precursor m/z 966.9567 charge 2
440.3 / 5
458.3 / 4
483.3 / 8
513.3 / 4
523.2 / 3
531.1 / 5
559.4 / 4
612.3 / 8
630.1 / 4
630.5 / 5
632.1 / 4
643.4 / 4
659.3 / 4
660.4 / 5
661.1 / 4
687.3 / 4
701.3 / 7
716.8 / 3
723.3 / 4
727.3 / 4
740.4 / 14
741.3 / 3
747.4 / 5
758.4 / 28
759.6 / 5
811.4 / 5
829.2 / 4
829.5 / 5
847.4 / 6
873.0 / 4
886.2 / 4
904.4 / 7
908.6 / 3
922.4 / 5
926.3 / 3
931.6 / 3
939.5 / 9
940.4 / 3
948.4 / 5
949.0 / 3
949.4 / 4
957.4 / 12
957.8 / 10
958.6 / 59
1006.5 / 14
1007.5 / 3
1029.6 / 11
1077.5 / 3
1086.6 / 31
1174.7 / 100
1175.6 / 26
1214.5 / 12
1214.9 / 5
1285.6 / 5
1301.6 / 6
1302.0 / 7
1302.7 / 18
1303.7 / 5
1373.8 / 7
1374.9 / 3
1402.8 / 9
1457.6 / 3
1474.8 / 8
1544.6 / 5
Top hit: SADDAATSQGAPNSTGLELK
Reliability: very strong
Theoretical neutral mass: 1931.9072 Da
Precursor mass error: -4.3 ppm
Cleavages seen: 9 of 19
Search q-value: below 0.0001
Order not fixed by the main ion series: S1-A6, T7-S8, P12-N13, G16-L17, E18-K20
Annotated peaks:
ion	m/z
y9	958.6
y11	1086.6
b11-H2O	957.4
y12	1214.5
y10	1029.6
p-H2O(2+)	957.8
y14	1402.8
b8-H2O	701.3
b10	904.4
b9	847.4
y6	660.4
y7	747.4
b6	531.1
b17	1544.6
b6-H2O	513.3
y6-NH3	643.4
y5	559.4

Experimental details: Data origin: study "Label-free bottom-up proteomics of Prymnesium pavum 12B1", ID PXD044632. Origin (species): Prymnesium parvum. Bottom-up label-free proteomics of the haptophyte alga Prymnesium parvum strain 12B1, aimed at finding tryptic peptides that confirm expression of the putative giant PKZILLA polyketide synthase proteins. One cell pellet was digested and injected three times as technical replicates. The proteins were cleaved with trypsin. Acquired on Orbitrap Fusion with CID. Fragments were measured at unit resolution, so match them within 0.5 m/z.